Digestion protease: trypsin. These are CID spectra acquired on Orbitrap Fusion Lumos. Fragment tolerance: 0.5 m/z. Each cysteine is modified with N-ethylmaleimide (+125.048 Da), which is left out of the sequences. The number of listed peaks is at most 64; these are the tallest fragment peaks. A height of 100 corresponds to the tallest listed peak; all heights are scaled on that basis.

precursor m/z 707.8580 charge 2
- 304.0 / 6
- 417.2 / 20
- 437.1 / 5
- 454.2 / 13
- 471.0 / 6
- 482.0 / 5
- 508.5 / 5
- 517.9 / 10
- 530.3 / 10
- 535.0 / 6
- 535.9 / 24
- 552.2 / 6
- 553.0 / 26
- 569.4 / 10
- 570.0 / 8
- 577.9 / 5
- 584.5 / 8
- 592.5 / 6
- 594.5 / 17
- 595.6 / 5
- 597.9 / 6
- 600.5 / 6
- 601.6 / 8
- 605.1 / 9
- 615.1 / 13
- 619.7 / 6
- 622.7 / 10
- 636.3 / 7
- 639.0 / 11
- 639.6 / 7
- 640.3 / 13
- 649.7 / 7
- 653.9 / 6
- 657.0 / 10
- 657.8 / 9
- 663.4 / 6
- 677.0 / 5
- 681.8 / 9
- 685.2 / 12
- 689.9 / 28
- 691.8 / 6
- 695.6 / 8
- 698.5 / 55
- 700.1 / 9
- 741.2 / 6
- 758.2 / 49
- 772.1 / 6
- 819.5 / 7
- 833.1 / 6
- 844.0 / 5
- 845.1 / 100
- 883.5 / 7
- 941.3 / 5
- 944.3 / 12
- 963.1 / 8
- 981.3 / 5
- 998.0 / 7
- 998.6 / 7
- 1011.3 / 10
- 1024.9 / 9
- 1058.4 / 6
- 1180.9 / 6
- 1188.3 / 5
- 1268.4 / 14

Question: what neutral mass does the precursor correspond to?
Result 1413.701 Da; calc: (m/z − 1.00728) × 2.

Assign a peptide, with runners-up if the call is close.
ANGGGNVSPMIIER
Chance of being right: 0.99
Alternatives: none found

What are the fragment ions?
y2 304.0, y3 417.2, b6 471.0, y4 530.3, b7-H2O 552.2, b7-NH3 553.0, b7 570.0, y12++ 615.1, b8-H2O 639.0, b8 657.0, precursor-H2O++ 698.5, y6-NH3 741.2, y6 758.2, y7 845.1, y8 944.3, b11-NH3 981.3, y9 1058.4

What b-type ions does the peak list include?
b6, b7 and b8.

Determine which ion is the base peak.
m/z 845.1: y7, the last 7 residues (SPMIIER), charge 1+.

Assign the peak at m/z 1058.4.
m/z 1058.4 is labelled y9, which refers to the last 9 residues (NVSPMIIER), charge 1+.